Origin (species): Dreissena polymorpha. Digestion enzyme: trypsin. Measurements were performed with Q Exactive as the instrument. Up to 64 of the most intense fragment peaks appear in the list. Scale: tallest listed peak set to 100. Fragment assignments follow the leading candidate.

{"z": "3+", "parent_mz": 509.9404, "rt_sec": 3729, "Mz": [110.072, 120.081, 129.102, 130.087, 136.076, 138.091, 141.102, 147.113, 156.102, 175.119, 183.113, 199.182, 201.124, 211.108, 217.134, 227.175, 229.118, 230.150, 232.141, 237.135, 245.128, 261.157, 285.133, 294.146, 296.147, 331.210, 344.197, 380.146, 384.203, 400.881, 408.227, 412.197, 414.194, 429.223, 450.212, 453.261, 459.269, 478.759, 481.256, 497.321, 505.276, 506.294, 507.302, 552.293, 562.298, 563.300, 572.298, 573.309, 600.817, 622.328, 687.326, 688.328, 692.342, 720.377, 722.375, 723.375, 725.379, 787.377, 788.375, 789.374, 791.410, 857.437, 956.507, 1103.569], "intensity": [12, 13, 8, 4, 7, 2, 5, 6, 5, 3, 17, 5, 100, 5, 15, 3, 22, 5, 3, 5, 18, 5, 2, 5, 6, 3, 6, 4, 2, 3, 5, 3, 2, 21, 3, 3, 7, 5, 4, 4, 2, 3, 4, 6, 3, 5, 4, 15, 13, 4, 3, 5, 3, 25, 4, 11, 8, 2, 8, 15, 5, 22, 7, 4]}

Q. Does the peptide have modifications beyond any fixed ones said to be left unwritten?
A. Modifications to report: none.

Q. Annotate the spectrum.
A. 201.124 a2, 720.377 y7, 857.437 y8, 229.118 b2, 429.223 y8++, 245.128 int(PF), 217.134 int(PF-CO), 573.309 y6, 600.817 y11++, 120.081 imm F, 110.072 imm H, 956.507 y9, 459.269 y5, 552.293 y10++, 344.197 int(VPF), 211.108 b2-H2O, 478.759 y9++, 237.135 int(VH), 481.256 int(PFVH), 1103.569 y10, 175.119 y1, 400.881 y11+++, 232.141 y2, 331.210 y3, 384.203 int(FVH), 285.133 int(HF)

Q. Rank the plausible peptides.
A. EVVPFVHFNGAVGR, secure